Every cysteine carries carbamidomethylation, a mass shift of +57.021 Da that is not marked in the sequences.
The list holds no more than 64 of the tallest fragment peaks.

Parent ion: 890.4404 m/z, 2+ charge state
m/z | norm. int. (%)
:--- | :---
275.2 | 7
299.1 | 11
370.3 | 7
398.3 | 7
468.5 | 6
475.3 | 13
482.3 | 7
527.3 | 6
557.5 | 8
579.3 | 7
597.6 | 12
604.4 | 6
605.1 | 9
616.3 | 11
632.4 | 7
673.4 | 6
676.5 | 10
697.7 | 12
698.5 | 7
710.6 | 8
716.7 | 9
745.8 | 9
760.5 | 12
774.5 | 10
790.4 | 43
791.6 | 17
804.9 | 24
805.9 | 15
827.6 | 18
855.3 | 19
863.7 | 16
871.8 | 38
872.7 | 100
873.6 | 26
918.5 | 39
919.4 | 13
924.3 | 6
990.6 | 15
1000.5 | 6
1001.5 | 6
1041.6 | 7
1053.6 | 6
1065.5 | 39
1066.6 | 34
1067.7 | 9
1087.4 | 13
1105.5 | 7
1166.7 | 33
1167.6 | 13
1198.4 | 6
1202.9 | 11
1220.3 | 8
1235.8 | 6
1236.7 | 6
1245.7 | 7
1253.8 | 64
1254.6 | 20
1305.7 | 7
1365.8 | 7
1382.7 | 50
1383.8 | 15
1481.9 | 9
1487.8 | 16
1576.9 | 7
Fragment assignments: none made
Peptide call: no reliable match
Neutral mass: 1778.866 Da

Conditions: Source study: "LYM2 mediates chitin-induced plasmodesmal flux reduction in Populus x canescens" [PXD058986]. The sample was sourced from Populus tremula x Populus alba. Recorded for this sample: strain: INRA 717-1B4; material: leaf; extract: chitin bead affinity pull-down, SDS-PAGE gel slice in-gel tryptic digest. The proteins underwent trypsin digestion. Data were collected on LTQ Orbitrap Velos. MS2 resolution: low (0.5 m/z tolerance).